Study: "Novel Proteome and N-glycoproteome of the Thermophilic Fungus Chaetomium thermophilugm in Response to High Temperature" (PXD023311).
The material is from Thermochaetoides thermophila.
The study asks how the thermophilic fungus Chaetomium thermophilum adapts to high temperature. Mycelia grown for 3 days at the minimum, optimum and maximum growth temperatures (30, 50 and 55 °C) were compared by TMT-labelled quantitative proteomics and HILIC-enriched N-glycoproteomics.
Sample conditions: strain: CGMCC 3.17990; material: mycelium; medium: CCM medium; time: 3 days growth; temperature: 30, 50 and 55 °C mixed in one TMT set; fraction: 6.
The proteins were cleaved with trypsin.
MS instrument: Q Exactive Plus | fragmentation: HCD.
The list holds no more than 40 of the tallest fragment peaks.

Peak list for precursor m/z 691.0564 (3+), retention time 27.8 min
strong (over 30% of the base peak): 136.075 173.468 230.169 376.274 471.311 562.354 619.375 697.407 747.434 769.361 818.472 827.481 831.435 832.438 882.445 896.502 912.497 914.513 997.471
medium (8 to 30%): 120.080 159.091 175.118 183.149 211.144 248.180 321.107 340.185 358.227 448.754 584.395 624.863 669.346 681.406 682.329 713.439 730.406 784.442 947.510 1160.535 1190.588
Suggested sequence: (tmt)-ILQENSPLEAQGWK(tmt)
Estimated confidence: very likely
Elemental formula: C88[13C]8H153N21[15N]2O27; Calculated mass: 2070.1515 Da; Mass error: -2.0 ppm; Intensity explained: 40%; Backbone bonds with an ion: 10 of 13; Source protein: Ubiquitin-like domain-containing protein (CTHT_0034870, G0S6G8); Position in protein: 289-302; Protein's organism: Chaetomium thermophilum; Residues whose order the peaks leave open: I1-Q3, P7-L8
What each peak is: {"imm(W)": 159.091, "whole tag": 230.169, "internal PLE": 340.185, "y1": 376.274, "y2": 562.354, "b3": 584.395, "y3": 619.375, "b4": 713.439, "y4-NH3": 730.406, "y4": 747.434, "y5": 818.472, "b5": 827.481, "b6-H2O": 896.502, "b6": 914.513, "y6": 947.510}